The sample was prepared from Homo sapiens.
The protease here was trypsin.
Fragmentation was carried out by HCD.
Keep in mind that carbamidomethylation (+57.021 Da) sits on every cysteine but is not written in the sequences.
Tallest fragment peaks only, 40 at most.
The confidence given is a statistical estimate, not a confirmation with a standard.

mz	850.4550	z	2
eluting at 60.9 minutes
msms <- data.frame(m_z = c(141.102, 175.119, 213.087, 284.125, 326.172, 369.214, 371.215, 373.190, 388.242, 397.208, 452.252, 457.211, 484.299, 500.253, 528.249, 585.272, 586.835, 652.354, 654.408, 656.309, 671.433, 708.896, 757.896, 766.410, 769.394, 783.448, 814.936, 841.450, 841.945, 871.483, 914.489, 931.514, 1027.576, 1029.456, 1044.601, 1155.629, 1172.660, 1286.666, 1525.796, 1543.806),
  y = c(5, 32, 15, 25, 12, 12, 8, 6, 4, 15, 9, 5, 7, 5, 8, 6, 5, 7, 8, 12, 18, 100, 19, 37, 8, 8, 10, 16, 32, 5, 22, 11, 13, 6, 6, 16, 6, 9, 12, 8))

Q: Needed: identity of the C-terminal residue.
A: Residue: arginine (R).

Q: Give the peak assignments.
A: 175.119 y1, 388.242 y3, 671.433 y6, 931.514 y8, 1044.601 y9, 1172.660 y10, 586.835 y10(2+), 652.354 y11(2+), 708.896 y12(2+), 766.410 y13(2+), 814.936 y14(2+), 284.125 b3, 397.208 b4, 528.249 b5, 656.309 b6, 769.394 b7, 1525.796 b14, 371.215 y3-17, 484.299 y4-17, 654.408 y6-17, 783.448 y7-17, 914.489 y8-17, 1027.576 y9-17, 1155.629 y10-17, 1286.666 y11-17, 757.896 y13-17(2+), 141.102 a2, 369.214 a4, 500.253 a5, 841.450 p-18(2+), 841.945 p-17(2+), 213.087 int(PD), 326.172 int(PDL), 373.190 int(LMQ), 457.211 int(PDLM), 585.272 int(PDLMQ)

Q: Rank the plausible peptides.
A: APDLMQIMEAVLGRR, firm, 99%